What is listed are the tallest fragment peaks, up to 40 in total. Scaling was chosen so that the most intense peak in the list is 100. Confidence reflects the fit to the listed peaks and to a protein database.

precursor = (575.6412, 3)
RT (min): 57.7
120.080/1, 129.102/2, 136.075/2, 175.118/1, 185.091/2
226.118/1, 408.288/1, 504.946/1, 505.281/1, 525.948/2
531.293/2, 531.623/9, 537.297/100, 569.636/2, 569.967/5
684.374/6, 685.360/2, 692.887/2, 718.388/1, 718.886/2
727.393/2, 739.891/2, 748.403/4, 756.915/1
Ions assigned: 175.118 y1 +R, 692.887 y11 2+, 756.915 y12 2+ +Q, 504.946 y12 3+, 537.297 y13 3+ +P, 718.886 b12 2+, 685.360 y5-NH3, 684.374 y11-NH3 2+, 748.403 y12-NH3 2+, 185.091 a2, 569.636 precursor-H2O 3+, 569.967 precursor-NH3 3+, 505.281 y12 3+ M+1
Hits: {"DPQGIRAWVAWRNR": "90%"}
Elemental formula: C77H117N27O19 | Precursor mass error: -0.1 ppm | Protein match: Lysozyme C (LYZ, P61626) | Position in protein: 120-133 | Organism: Homo sapiens | Order taken from the database: G4-R12

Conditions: Taxon: Homo sapiens. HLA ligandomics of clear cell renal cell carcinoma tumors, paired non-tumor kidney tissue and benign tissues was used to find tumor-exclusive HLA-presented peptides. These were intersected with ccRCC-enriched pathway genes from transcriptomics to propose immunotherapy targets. Sample conditions: material: tumor tissue; clinical group: clear cell renal cell carcinoma; extract: HLA class II peptides (Tü39 and L243 immunoprecipitation). The peptides under study were measured in the absence of a protease digestion step. Fragmentation: HCD; instrument: LTQ Orbitrap.